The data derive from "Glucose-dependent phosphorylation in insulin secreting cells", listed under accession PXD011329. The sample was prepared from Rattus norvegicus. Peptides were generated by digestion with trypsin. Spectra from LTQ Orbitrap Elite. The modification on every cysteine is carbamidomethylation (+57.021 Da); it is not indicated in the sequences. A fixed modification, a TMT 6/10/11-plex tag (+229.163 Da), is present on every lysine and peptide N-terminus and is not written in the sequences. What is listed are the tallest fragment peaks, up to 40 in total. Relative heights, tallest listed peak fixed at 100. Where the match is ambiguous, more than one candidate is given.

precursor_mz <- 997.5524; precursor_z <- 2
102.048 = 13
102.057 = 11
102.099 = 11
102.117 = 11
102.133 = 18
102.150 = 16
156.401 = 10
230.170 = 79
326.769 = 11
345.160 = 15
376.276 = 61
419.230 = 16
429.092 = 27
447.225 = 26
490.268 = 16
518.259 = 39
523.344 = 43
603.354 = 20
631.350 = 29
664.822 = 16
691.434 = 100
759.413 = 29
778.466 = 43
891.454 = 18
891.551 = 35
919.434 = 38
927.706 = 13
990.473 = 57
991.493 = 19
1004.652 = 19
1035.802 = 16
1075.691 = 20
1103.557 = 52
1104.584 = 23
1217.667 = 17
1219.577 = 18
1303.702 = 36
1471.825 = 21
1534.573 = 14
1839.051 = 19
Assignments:
* 376.276 = y1
* 523.344 = y2
* 691.434 = y4
* 778.466 = y5
* 891.551 = y6
* 447.225 = b2
* 518.259 = b3
* 631.350 = b4
* 759.413 = b5
* 919.434 = b6
* 990.473 = b7
* 1103.557 = b8
* 419.230 = a2
* 490.268 = a3
* 603.354 = a4
* 345.160 = internal-CAL
* 230.170 = tag ion
Plausible peptides:
* GCALQCAILSPAFK [99%]
Elemental formula: C83[13C]8H150N20[15N]2O23S2; Precursor error: +0.4 ppm; Cleavages seen: 11 of 13; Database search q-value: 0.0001; Order not fixed by the main ion series: G1-C2, P11-A12